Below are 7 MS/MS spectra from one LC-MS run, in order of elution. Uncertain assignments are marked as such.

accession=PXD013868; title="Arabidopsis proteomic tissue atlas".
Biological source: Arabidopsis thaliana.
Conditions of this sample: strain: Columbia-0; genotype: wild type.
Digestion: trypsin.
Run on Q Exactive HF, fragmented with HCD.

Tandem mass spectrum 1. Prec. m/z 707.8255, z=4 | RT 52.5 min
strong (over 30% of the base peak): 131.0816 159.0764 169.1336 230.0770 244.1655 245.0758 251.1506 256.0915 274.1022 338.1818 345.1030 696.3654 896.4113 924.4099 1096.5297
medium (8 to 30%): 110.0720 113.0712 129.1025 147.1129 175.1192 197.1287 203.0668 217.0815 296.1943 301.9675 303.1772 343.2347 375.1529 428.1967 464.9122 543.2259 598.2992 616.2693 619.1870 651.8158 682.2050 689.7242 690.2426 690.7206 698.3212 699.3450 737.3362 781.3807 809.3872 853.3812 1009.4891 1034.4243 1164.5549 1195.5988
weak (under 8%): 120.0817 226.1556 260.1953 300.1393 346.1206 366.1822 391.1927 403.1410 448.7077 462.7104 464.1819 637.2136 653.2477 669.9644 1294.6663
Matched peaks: y1 = 147.1129, y2 = 244.1655, y3 = 343.2347, y7 = 781.3807, y7++ = 391.1927, y8 = 896.4113, y8++ = 448.7077, y9 = 1009.4891, y10 = 1096.5297, y10+++ = 366.1822, y11 = 1195.5988, y11++ = 598.2992, y12 = 1294.6663, y13++ = 696.3654, b2 = 159.0764, b3 = 274.1022, b4 = 403.1410, y1-H2O = 129.1025, y2-H2O = 226.1556, b3-H2O = 256.0915, a2 = 131.0816, a4 = 375.1529, int(PVV) = 296.1943, immonium H = 110.0720
Suggested sequence: ASDETC[+57.0215]DTNKENAPVVSIDGHEDVPK selected as M+1 (0.95)
Mods: carbamidomethylation on C6 | Calculated monoisotopic mass: 2826.2614 Da | Cleavages seen: 13 of 25

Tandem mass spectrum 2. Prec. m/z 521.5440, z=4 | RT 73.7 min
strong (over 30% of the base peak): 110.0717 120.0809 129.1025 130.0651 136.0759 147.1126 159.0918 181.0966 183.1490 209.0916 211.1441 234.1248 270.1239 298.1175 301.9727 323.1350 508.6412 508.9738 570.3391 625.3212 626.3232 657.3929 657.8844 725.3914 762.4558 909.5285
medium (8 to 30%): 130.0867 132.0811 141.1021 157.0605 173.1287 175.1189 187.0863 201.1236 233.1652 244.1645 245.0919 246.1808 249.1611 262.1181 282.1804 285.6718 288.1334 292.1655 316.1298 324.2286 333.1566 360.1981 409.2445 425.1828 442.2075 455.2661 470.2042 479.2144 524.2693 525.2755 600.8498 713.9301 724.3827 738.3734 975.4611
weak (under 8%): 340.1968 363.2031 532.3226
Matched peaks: y1 = 175.1189, y3 = 360.1981, y5 = 570.3391, y5++ = 285.6718, y8 = 909.5285, y8++ = 455.2661, y10++ = 600.8498, y11++ = 657.3929, y12++ = 713.9301, y13++ = 762.4558, y13+++ = 508.6412, y14+++ = 532.3226, b2-H2O = 209.0916, b3-H2O = 323.1350, b4-H2O = 470.2042, int(APL) = 282.1804, int(PLL) = 324.2286, int(NFA) = 333.1566, int(KPN) = 340.1968, immonium F = 120.0809, immonium Y = 136.0759, y13+++ isotope = 508.9738
Suggested sequence: EPNFAPLLYKPNKPLGQR selected as M+1 (0.99)
Mods: none | Calculated monoisotopic mass: 2081.1422 Da | Cleavages seen: 9 of 17

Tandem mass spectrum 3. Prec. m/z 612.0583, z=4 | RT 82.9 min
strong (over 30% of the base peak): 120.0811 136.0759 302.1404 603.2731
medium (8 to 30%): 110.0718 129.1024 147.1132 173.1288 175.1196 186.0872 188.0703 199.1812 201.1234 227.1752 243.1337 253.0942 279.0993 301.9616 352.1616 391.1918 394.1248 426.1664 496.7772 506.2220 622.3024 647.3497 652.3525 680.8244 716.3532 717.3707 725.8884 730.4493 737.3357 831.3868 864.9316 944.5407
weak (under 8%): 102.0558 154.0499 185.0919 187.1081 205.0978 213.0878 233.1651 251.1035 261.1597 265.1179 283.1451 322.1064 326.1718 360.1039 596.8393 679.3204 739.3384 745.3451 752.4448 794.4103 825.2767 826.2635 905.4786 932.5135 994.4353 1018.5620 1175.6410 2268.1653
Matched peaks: y1 = 175.1196, y3 = 391.1918, y4 = 506.2220, y5 = 603.2731, y5++ = 302.1404, y6 = 716.3532, y7 = 831.3868, y8 = 994.4353, b7 = 932.5135, b10 = 1175.6410, b11++ = 652.3525, b12++ = 725.8884, b14++ = 864.9316, b12-NH3++ = 717.3707, int(PD-CO) = 185.0919, int(GQ) = 186.0872, int(SV) = 187.1081, int(PD) = 213.0878, int(LE) = 243.1337, int(YD-CO) = 251.1035, int(YD) = 279.0993, int(DLP) = 326.1718, int(FYD) = 426.1664, immonium E = 102.0558, immonium F = 120.0811, immonium Y = 136.0759
Suggested sequence: KRLEYLESVGQFYDLPDSER selected as M+1 (0.99)
Mods: none | Calculated monoisotopic mass: 2443.2020 Da | Cleavages seen: 10 of 19

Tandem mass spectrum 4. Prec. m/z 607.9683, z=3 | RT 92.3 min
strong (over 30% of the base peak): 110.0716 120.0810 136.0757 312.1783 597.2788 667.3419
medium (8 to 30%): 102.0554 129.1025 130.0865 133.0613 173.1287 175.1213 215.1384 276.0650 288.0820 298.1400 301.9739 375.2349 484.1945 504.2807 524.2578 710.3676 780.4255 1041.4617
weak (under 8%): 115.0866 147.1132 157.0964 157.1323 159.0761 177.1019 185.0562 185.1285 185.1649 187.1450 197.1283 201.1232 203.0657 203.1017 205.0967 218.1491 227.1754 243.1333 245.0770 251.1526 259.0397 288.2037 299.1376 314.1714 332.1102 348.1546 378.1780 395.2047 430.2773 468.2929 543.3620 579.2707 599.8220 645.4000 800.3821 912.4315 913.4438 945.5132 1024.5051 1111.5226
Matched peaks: y1 = 175.1213, y2 = 312.1783, y4 = 524.2578, y6 = 800.3821, y7 = 913.4438, b2 = 203.1017, b3-H2O = 348.1546, immonium E = 102.0554, immonium H = 110.0716, immonium F = 120.0810, immonium Y = 136.0757
Suggested sequence: TTYTDTLLLEFPN[+0.9840]HR (0.50)

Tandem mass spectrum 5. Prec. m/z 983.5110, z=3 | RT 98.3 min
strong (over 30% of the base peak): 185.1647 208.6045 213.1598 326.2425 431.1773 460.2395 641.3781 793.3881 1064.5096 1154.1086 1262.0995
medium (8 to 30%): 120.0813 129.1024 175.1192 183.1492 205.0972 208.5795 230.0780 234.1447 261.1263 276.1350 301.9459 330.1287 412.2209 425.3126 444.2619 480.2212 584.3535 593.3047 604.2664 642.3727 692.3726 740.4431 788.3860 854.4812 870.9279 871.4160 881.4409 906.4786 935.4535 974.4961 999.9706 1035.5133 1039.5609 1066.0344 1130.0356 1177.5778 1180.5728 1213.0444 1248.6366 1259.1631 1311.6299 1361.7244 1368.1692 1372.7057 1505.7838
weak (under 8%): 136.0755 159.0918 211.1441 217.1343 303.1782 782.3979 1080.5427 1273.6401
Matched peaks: y1 = 175.1192, y9 = 1080.5427, y15++ = 870.9279, y16++ = 935.4535, y19++ = 1130.0356, y20++ = 1180.5728, y21++ = 1262.0995, y22++ = 1311.6299, y23++ = 1368.1692, b2 = 213.1598, b3 = 326.2425, b4 = 425.3126, y5-H2O = 593.3047, a2 = 185.1647, immonium F = 120.0813, immonium Y = 136.0755
Suggested sequence: VIIVYTEFLESATTYHNQVQAHVER selected as M+1 (0.90)
Mods: none | Calculated monoisotopic mass: 2946.4876 Da | Cleavages seen: 9 of 24

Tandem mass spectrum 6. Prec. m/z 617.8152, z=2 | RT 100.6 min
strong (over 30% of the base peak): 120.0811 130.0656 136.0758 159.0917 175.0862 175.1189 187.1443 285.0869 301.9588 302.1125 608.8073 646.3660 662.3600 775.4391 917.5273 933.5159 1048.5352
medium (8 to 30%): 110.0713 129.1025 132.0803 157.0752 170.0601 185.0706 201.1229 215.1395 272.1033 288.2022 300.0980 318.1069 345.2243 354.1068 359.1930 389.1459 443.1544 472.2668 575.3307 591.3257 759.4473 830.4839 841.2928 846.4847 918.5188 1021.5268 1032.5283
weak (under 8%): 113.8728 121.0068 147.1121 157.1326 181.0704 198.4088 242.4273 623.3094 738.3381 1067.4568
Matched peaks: y1 = 175.1189, y2 = 288.2022, y4 = 591.3257, y5 = 662.3600, y6 = 775.4391, y7 = 846.4847, y8 = 933.5159, y9 = 1048.5352, b2 = 302.1125, b3 = 389.1459, y3-H2O = 472.2668, prec-H2O++ = 608.8073, immonium W = 159.0917
Suggested sequence: WDSALATW[+15.9949]LR (0.65)

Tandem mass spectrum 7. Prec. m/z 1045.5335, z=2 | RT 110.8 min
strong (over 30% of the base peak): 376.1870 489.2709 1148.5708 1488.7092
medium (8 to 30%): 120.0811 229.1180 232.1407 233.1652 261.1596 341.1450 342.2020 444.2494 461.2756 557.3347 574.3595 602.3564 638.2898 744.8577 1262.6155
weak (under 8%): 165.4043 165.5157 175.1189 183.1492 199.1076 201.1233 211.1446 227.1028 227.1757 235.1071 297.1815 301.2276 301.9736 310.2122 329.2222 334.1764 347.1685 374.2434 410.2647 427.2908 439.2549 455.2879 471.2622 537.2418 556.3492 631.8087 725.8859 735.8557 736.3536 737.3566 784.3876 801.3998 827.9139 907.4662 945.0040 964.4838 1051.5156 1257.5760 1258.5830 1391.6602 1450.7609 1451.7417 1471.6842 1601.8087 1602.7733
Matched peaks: y1 = 175.1189, y2 = 232.1407, y3 = 347.1685, y4 = 537.2418, y5 = 638.2898, y6 = 737.3566, y8 = 907.4662, y9 = 964.4838, y10 = 1051.5156, y11 = 1148.5708, y12 = 1262.6155, y12++ = 631.8087, y13 = 1391.6602, y14 = 1488.7092, y14++ = 744.8577, y15++ = 801.3998, b2 = 261.1596, b3 = 376.1870, b4 = 489.2709, b5 = 602.3564, y14-NH3 = 1471.6842, y14-H2O++ = 735.8557, b4-H2O = 471.2622, a2 = 233.1652, a4 = 461.2756, a5 = 574.3595, int(LP-CO) = 183.1492, int(PE-CO) = 199.1076, int(VT) = 201.1233, int(LP) = 211.1446, int(PE) = 227.1028, int(LL) = 227.1757, int(LD) = 229.1180, int(PEN) = 341.1450, int(LDL) = 342.2020, int(DLLP) = 439.2549, int(LDLL) = 455.2879, immonium F = 120.0811, y14-H2O++ isotope = 736.3536
Suggested sequence: FLDLLPENPSGGLVTW[+3.9949]DGR (0.90)
Mods: oxidation to kynurenine on W16 | Calculated monoisotopic mass: 2089.0480 Da | Cleavages seen: 16 of 18